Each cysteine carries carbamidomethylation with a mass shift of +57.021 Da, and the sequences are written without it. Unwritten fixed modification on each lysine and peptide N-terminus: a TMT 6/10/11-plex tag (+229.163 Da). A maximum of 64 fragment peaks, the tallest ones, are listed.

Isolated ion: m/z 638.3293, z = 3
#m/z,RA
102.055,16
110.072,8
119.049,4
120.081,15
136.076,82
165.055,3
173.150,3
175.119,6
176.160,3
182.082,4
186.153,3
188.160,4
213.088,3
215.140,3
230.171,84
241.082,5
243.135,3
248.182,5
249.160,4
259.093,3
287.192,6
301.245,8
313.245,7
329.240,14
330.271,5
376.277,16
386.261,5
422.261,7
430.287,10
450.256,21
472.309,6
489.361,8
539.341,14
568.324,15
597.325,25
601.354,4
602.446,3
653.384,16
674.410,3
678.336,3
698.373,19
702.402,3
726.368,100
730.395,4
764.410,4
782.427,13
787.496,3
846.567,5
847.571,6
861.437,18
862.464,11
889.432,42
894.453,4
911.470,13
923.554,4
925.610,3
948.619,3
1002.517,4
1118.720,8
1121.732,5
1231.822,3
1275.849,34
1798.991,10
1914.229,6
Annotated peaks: 726.368 (b4), 230.171 (whole tag), 136.076 (imm(Y)), 889.432 (b5), 597.325 (b3), 450.256 (b2), 698.373 (a4), 861.437 (a5), 653.384 (y3), 102.055 (imm(E)), 120.081 (imm(F)), 539.341 (y2), 782.427 (y4), 911.470 (y5), 422.261 (a2), 472.309 (NK internal), 287.192 (b1), 241.082 (EE-H2O internal), 730.395 (EENK internal), 764.410 (y4-H2O), 1002.517 (b6), 182.082 (y1), 601.354 (ENK internal), 243.135 (IE internal), 215.140 (IE-CO internal), 259.093 (EE internal)
Top candidate: GYFEYIEENKY - firm, 99%
Mods: only the fixed ones
Elemental formula: C85[13C]8H131N15[15N]2O26
Calculated monoisotopic mass: 1911.9660 Da
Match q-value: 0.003
Protein's organism: Homo sapiens
Specificity: one end was not made by the enzyme
Order not fixed by the main ion series: none

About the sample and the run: Sample: Homo sapiens. Experimental condition: strain: iPSC line with NKX2-1 GFP and SFTPC tdTomato reporters; material: iPSC-derived alveolar epithelial type 2 cells; genotype: doxycycline-inducible KRAS G12D in AAVS1; extract: whole proteome; tmt mix: doxycycline vs vehicle. Protease used: trypsin. Measured on Q Exactive HF-X. Fragment peaks have been charge-reduced to 1+ wherever their charge could be determined.